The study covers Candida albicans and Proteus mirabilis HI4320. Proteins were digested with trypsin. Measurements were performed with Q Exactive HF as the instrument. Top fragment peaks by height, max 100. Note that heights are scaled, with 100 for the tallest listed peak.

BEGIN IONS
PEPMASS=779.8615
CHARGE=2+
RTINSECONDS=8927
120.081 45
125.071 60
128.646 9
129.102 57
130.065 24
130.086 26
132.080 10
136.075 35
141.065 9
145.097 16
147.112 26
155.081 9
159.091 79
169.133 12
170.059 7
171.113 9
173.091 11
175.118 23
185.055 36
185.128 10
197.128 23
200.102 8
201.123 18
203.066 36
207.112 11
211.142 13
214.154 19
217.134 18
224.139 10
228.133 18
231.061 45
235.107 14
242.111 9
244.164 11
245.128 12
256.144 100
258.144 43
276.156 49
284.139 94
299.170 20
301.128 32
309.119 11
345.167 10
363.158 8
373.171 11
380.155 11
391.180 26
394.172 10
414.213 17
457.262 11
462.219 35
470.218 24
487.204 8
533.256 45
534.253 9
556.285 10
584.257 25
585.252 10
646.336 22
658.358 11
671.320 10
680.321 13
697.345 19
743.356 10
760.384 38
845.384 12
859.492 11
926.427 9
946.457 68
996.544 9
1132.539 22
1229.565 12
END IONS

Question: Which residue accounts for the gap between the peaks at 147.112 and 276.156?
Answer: A residue mass of 129.043, that of glutamate (E), matches the observed gap of 129.044.

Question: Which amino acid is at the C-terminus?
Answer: Lysine (K)

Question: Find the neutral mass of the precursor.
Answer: Using (m/z − 1.00728) × 2, the mass is 1557.708 Da.

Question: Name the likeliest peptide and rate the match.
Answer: DDVPWWNLAADEK (99%)

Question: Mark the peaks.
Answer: 147.112 is y1 | 276.156 is y2 | 391.180 is y3 | 462.219 is y4 | 533.256 is y5 | 646.336 is y6 | 760.384 is y7 | 946.457 is y8 | 1132.539 is y9 | 231.061 is b2 | 129.102 is y1-H2O | 130.086 is y1-NH3 | 258.144 is y2-H2O | 373.171 is y3-H2O | 743.356 is y7-NH3 | 203.066 is a2 | 299.170 is int. NLA | 414.213 is int. WNL | 470.218 is int. PWW | 487.204 is int. WWN | 584.257 is int. PWWN | 697.345 is int. PWWNL | 159.091 is imm(W)